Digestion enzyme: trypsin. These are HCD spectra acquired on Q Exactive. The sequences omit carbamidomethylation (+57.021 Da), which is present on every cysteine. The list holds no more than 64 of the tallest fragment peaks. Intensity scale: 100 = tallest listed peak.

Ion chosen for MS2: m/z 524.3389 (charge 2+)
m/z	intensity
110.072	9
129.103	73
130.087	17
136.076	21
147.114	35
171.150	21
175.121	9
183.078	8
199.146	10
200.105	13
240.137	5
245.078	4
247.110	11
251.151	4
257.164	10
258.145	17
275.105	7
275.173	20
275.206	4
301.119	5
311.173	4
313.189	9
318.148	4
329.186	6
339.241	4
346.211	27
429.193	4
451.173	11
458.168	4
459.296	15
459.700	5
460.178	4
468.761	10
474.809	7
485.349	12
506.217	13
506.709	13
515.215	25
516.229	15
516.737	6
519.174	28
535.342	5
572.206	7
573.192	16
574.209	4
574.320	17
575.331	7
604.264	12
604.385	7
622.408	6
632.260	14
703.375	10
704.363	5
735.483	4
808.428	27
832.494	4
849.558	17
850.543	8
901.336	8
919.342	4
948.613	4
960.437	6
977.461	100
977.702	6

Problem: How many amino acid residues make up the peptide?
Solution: 9 residues.

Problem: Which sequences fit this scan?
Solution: VVNLHPLKK
Assignment confidence: high, 99%

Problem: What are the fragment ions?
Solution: 110.072 [immonium H], 129.103 [y1-18], 130.087 [y1-17], 147.114 [y1], 171.150 [a2], 199.146 [b2], 275.206 [y2], 313.189 [b3], 474.809 [y8^2+], 485.349 [y4], 622.408 [y5], 735.483 [y6], 948.613 [y8]

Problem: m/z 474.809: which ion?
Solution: m/z 474.809 = y8^2+; the last 8 residues (VNLHPLKK), charge 2+.

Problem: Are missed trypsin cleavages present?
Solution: Number missed: 1, directly after K8.

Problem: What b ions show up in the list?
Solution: b2 and b3.

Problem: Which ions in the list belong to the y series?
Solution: y1, y2, y4, y5, y6 and y8.